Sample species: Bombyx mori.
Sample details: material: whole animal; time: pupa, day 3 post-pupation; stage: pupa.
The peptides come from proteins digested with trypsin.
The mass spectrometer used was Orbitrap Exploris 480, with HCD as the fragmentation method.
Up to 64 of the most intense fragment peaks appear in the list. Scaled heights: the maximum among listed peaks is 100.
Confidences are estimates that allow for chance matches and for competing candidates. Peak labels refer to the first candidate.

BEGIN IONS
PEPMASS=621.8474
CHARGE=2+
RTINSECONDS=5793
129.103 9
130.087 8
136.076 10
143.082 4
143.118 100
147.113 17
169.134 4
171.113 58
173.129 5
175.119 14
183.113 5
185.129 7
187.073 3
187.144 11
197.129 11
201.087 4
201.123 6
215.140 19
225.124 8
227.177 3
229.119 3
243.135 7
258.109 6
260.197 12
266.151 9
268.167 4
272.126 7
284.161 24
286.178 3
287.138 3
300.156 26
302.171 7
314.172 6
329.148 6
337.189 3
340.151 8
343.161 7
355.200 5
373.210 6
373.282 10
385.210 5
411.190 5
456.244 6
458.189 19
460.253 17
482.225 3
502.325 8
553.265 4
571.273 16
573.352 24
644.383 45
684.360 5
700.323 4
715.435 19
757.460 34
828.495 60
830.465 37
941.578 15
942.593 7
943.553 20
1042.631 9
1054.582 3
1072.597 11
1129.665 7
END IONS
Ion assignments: 129.103 = y1-18, 130.087 = y1-17, 143.082 = AA internal, 143.118 = a2, 147.113 = y1, 171.113 = b2, 187.073 = DA internal, 201.087 = AE internal, 215.140 = LE-28 internal, 225.124 = LE-18 internal, 227.177 = II internal, 229.119 = LD internal, 243.135 = LE internal, 258.109 = DAA internal, 260.197 = y2, 272.126 = AAE internal, 300.156 = b3, 314.172 = AEI internal, 329.148 = DAAA internal, 343.161 = AAAE internal, 373.282 = y3, 385.210 = AAEI internal, 502.325 = y4, 715.435 = y7, 830.465 = y8, 943.553 = y9, 1054.582 = y10-18, 1072.597 = y10
Top candidate: GLELDAAAEIIK
Probability: 0.90
Not ruled out: n/a
Modifications: none
Molecular formula: C55H95N13O19
Monoisotopic mass: 1241.6867 Da
Explained intensity: 50%
Probably co-isolated: LSTIALALGVER [z=2] - 175.119 = y1, 201.123 = b2, 302.171 = b3, 460.253 = y4, 757.460 = y7, 828.495 = y8, 941.578 = y9, 1042.631 = y10, 1129.665 = y11